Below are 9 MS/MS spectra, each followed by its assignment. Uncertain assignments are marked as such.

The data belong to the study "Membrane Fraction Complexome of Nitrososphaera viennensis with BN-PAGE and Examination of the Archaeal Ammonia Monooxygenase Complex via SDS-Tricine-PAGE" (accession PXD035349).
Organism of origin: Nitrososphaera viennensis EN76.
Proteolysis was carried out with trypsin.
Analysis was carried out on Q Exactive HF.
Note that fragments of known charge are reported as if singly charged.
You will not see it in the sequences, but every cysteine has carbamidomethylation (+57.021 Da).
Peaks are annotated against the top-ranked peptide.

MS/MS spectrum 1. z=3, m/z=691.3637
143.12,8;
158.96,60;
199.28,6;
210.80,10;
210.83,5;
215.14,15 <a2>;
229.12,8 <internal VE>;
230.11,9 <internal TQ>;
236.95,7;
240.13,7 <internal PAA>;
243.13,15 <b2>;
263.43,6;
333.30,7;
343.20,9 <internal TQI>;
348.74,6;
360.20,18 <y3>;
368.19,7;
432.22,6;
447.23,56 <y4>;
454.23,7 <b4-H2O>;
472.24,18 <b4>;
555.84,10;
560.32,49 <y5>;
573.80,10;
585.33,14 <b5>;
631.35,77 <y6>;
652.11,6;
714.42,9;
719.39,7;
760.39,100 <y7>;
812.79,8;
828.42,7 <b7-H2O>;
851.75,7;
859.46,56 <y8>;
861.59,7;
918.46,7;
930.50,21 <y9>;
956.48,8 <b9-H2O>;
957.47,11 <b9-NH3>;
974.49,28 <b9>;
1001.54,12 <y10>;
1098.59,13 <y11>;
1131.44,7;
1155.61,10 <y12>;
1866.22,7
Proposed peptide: LETQIFNAGPAAVEALSANR
Chance of being right: 99%

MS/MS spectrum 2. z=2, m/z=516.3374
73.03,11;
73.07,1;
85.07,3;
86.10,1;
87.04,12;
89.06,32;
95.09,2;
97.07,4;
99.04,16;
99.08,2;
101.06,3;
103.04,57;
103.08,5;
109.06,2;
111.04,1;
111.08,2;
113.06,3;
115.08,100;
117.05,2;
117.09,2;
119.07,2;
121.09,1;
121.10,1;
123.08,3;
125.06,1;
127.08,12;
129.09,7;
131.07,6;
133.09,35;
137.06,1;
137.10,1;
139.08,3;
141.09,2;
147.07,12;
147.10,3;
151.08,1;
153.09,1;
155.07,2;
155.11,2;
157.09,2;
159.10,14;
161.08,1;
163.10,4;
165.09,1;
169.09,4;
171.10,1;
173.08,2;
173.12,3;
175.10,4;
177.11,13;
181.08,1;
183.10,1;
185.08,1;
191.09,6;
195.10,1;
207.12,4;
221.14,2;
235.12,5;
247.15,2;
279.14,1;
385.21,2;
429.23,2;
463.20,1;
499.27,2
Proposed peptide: unassigned

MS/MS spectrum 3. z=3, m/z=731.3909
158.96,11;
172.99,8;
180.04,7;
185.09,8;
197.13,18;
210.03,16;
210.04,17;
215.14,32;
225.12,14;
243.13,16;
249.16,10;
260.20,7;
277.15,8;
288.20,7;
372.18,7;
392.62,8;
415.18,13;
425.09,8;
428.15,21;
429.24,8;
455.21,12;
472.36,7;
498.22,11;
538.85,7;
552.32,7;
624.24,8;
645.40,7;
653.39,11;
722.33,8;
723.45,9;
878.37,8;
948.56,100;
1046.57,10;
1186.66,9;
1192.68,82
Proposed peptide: no reliable match

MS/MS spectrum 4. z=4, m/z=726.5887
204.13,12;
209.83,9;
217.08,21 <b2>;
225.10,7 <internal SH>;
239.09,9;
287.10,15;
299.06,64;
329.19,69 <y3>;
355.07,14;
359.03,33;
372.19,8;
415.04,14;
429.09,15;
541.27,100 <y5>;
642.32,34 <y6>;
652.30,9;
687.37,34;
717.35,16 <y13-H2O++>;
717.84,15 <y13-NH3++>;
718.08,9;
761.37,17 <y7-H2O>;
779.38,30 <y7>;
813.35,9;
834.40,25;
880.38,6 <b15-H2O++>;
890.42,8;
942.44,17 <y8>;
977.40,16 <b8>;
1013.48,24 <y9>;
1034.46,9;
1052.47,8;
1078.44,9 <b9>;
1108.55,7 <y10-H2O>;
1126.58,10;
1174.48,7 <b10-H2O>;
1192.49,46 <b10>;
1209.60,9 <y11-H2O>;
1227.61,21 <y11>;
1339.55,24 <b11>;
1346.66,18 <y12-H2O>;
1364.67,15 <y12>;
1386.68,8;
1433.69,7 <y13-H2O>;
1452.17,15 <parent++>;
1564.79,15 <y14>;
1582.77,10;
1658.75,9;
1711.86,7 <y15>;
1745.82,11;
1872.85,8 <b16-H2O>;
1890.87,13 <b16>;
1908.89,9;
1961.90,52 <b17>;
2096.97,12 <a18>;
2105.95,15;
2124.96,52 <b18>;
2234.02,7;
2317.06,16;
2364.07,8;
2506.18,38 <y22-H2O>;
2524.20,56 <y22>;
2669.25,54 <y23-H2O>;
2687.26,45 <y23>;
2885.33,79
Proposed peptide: TDYPNRDDTNFLSHTLAYHTPDGPR
Chance of being right: 99%

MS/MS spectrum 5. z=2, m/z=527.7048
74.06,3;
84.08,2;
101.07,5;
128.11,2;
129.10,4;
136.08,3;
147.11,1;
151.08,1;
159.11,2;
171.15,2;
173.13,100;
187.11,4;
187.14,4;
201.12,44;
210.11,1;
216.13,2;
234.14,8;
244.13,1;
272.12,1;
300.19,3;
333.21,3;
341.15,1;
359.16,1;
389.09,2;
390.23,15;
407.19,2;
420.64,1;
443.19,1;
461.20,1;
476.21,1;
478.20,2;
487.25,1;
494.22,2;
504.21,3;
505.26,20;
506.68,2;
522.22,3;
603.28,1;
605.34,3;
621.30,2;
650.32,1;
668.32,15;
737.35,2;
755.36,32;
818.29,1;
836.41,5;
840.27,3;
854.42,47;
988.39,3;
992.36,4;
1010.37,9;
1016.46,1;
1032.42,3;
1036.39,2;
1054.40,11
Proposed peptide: unknown

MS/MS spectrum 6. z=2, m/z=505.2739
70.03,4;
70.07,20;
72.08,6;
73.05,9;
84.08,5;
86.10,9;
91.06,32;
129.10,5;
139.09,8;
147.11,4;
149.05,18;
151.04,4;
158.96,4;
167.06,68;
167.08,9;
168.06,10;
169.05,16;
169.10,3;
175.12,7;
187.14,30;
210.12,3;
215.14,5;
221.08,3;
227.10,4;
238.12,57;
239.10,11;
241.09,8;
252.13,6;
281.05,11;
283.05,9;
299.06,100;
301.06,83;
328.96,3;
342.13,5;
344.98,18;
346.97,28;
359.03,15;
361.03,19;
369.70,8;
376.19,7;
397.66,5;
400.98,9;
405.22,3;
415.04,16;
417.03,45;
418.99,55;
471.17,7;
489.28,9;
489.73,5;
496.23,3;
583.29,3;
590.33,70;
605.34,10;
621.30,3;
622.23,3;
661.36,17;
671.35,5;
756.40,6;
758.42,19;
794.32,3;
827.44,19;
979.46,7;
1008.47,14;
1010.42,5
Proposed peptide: unassigned

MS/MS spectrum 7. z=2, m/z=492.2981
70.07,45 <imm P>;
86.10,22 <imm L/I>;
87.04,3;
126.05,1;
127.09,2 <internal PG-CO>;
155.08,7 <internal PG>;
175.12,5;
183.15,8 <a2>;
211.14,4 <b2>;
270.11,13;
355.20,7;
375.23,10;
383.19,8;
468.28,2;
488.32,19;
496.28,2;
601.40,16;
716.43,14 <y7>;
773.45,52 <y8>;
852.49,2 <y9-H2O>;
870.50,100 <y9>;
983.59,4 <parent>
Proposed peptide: IPGAKVVDGK
Chance of being right: 60%

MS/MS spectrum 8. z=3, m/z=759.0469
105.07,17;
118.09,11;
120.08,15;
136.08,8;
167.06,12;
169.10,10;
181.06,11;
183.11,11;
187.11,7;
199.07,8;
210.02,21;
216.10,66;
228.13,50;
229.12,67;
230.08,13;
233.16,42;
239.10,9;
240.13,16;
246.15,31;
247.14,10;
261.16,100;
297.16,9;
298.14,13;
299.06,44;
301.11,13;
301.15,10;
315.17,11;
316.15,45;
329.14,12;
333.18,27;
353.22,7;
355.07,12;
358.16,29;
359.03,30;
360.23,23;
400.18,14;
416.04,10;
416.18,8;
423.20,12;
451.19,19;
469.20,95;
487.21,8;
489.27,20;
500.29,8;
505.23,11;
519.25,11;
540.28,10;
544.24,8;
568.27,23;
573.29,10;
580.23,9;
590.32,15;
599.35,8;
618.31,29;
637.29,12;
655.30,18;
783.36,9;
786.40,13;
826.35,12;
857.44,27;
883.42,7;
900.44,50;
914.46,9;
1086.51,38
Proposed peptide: no reliable match

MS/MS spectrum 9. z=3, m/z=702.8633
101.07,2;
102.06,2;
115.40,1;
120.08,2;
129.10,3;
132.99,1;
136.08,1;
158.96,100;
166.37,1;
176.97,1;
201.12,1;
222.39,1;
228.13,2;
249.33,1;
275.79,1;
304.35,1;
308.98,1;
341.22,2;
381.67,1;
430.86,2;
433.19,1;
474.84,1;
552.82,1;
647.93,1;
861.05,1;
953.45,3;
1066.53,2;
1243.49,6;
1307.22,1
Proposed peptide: unidentified